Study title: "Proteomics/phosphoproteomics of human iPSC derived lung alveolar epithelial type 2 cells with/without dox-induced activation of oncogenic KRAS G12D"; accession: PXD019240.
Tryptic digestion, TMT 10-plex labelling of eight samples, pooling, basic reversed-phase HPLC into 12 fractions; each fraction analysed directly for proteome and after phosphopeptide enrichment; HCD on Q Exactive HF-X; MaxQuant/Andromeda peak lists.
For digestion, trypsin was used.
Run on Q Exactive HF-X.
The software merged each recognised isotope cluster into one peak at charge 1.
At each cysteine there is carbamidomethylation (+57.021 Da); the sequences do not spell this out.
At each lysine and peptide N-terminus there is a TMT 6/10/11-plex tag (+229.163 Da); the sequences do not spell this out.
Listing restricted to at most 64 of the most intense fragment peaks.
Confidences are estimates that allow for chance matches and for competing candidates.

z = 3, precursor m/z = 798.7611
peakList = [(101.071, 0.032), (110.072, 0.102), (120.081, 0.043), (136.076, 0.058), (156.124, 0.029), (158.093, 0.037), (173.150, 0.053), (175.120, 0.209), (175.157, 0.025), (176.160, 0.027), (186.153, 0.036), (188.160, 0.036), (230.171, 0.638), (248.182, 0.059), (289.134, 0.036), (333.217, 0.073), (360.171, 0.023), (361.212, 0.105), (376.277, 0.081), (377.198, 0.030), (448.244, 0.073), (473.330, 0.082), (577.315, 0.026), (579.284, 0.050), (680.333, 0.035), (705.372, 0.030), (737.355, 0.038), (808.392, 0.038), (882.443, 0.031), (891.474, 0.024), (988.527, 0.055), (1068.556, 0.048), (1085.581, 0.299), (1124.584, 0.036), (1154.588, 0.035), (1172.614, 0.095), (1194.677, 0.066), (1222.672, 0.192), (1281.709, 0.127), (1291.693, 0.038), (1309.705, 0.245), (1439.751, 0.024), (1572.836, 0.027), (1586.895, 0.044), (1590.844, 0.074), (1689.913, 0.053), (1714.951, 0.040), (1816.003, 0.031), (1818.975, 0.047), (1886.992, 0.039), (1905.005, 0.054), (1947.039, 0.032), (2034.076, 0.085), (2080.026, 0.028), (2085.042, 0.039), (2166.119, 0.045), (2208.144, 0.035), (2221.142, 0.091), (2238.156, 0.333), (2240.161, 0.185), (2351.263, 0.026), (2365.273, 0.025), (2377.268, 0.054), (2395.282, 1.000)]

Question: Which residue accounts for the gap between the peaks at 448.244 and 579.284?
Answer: The peaks are 131.040 apart, matching methionine (M) with residue mass 131.040.

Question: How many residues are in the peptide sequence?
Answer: Residues: 19.

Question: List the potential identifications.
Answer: MSMTGAGKSPPSVQSLAMR
Assignment confidence: very high

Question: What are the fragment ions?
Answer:
- 101.071: Q immonium
- 158.093: y1-NH3
- 175.120: y1
- 230.171: tag ion
- 289.134: y2-NH3
- 333.217: a1
- 360.171: y3-NH3
- 361.212: b1
- 377.198: y3
- 448.244: b2
- 577.315: y5
- 579.284: b3
- 680.333: b4
- 705.372: y6
- 737.355: b5
- 808.392: b6
- 891.474: y8
- 988.527: y9
- 1068.556: y10-NH3
- 1085.581: y10
- 1172.614: y11
- 1194.677: a8
- 1222.672: b8
- 1281.709: a9
- 1291.693: b9-H2O
- 1309.705: b9
- 1572.836: b12-H2O
- 1586.895: y13
- 1590.844: b12
- 1689.913: b13
- 1714.951: y15
- 1816.003: y16
- 1886.992: b15-H2O
- 1905.005: b15
- 1947.039: y17
- 2034.076: y18